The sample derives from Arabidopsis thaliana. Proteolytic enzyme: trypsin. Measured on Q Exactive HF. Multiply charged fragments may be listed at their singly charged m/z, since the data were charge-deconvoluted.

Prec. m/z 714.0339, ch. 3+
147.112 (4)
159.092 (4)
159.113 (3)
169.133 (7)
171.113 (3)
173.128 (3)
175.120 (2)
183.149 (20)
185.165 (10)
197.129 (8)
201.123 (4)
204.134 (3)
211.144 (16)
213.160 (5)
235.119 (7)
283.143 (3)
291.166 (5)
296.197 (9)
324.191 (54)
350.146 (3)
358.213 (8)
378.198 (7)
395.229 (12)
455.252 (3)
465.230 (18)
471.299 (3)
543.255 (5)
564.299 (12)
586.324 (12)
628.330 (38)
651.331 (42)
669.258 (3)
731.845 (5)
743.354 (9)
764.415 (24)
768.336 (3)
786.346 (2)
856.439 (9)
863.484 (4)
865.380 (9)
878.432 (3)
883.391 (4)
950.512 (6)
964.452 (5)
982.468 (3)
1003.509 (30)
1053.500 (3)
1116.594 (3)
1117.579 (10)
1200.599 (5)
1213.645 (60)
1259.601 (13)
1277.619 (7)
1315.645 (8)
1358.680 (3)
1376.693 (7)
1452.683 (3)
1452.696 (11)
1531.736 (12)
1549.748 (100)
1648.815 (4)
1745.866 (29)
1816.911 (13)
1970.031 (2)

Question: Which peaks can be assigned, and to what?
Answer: 147.112 -> y1; 204.134 -> y2; 291.166 -> y3; 378.198 -> y4; 465.230 -> y5; 564.299 -> y6; 651.331 -> y7; 764.415 -> y8; 863.484 -> y9; 950.512 -> y10; 1200.599 -> y12; 1315.645 -> y13; 1452.696 -> y14; 1549.748 -> y15; 1648.815 -> y16; 1745.866 -> y17; 1816.911 -> y18; 324.191 -> b3; 395.229 -> b4; 1277.619 -> b12; 1376.693 -> b13; 1531.736 -> y15-H2O; 1259.601 -> b12-H2O; 1358.680 -> b13-H2O; 197.129 -> a2; 296.197 -> a3; 171.113 -> VA internal; 173.128 -> LS-CO internal; 185.165 -> IV-CO internal; 201.123 -> LS internal; 213.160 -> IV internal; 235.119 -> PH internal; 350.146 -> PHD internal

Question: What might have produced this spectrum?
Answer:
1. (pyro)-QIVAPVPHDSYSVLSVSSSGK | confident, 99%

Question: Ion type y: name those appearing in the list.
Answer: y1, y2, y3, y4, y5, y6, y7, y8, y9, y10, y12, y13, y14, y15, y16, y17 and y18.

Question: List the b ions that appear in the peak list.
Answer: b3, b4, b12 and b13.